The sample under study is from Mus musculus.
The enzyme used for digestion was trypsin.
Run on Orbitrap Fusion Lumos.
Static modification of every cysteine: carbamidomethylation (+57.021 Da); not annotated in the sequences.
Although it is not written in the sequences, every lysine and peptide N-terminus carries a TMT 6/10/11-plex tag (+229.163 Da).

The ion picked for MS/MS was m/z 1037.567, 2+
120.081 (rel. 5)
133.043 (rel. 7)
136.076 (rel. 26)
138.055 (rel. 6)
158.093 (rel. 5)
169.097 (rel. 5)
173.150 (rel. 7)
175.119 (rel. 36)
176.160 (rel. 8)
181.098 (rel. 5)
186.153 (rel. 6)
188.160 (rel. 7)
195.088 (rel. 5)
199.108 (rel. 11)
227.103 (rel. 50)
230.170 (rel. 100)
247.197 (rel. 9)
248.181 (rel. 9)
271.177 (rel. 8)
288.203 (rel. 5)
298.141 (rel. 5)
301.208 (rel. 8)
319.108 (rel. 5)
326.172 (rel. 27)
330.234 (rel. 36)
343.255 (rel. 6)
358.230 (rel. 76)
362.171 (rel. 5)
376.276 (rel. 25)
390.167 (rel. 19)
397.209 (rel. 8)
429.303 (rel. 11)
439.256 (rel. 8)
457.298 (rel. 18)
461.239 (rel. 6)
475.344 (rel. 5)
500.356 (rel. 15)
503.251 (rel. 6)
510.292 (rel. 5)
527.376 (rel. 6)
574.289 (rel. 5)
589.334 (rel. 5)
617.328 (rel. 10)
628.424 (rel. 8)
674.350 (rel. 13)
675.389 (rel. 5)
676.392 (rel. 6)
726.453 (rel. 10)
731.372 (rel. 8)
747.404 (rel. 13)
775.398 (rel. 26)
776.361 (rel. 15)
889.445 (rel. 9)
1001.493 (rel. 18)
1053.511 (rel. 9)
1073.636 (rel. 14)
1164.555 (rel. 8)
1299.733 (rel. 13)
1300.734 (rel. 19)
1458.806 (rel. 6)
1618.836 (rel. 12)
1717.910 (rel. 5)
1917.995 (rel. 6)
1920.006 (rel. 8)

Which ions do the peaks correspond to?
ion	m/z
immonium C(cam)	133.043
immonium Y	136.076
y1-NH3+	158.093
int. AP	169.097
y1+	175.119
int. TP-H2O	181.098
int. TP	199.108
int. PE	227.103
intact tag	230.170
y2-NH3+	271.177
y2+	288.203
int. APE	298.141
int. CGT	319.108
int. PEV	326.172
a1+	330.234
b1+	358.230
int. PEY	390.167
int. APEV	397.209
a2+	429.303
int. PEVI	439.256
b2+	457.298
y4+	500.356
int. PEYI	503.251
int. PEYIA	574.289
a3+	589.334
b3+	617.328
b4+	674.350
y6+	726.453
a5+	747.404
b5+	775.398
b7+	1001.493
y9+	1073.636
b8+	1164.555
y11+	1299.733
y11+ 13C	1300.734

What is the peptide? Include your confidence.
QVCGTPEYIAPEVILR, 0.99